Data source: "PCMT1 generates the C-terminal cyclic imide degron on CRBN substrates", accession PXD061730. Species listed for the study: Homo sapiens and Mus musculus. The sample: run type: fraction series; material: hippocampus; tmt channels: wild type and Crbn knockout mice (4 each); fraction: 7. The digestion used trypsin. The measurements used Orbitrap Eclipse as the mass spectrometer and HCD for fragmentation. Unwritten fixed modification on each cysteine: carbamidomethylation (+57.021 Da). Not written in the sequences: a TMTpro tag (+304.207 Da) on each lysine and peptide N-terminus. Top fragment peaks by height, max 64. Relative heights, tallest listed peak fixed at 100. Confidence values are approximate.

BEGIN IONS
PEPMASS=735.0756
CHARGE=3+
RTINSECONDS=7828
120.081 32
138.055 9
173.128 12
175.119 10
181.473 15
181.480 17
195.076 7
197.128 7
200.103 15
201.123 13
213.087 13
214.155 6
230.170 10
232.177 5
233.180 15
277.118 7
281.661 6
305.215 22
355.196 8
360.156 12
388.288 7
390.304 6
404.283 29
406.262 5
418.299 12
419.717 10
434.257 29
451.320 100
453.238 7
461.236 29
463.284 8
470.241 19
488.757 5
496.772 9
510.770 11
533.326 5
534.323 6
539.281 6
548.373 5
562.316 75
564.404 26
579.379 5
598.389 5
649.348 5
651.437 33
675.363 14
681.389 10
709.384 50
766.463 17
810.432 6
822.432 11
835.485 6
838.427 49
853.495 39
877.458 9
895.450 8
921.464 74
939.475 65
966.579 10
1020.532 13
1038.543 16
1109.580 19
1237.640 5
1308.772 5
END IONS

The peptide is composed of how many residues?
14 residues long.

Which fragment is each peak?
y1 451.32
y2 564.40
y3 651.44
y4 766.46
y5 853.50
y6 966.58
b1 434.26
b2 562.32
b3 709.38
b4 838.43
b5 939.48
b6 1038.54
b7 1109.58
b8 1237.64
y5-H2O 835.49
b5-H2O 921.46
b6-H2O 1020.53
a1 406.26
a2 534.32
a3 681.39
a4 810.43
internal-TV-CO 173.13
internal-AQ 200.10
internal-TV 201.12
internal-FE 277.12
imm(F) 120.08
whole tag 305.22

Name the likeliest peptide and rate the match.
1. EQFETVAQLSDSLK (99%)